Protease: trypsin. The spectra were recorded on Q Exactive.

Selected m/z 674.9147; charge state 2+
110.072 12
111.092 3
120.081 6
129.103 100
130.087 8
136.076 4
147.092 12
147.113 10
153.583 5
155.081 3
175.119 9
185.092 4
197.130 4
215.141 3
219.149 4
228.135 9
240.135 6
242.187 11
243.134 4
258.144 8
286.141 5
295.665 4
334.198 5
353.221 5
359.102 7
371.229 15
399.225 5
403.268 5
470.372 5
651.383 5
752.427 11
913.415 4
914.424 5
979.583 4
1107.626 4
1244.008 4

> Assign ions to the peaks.
ion	m/z
y1	147.113
y3	403.268
y5	651.383
y6	752.427
y9	1107.626
b2	242.187
b3	371.229
y1-H2O	129.103
y1-NH3	130.087
y2-NH3	258.144
b3-H2O	353.221
immonium F	120.081

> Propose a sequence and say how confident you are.
LKEIITTFKQK
Estimated probability: 0.99

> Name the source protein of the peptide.
ATP synthase subunit alpha (atpA, A0A0K2G725), residues 489 to 499.

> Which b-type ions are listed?
b2 and b3.

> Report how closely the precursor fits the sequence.
From the calculated m/z, 674.9136, an error of +1.7 ppm follows.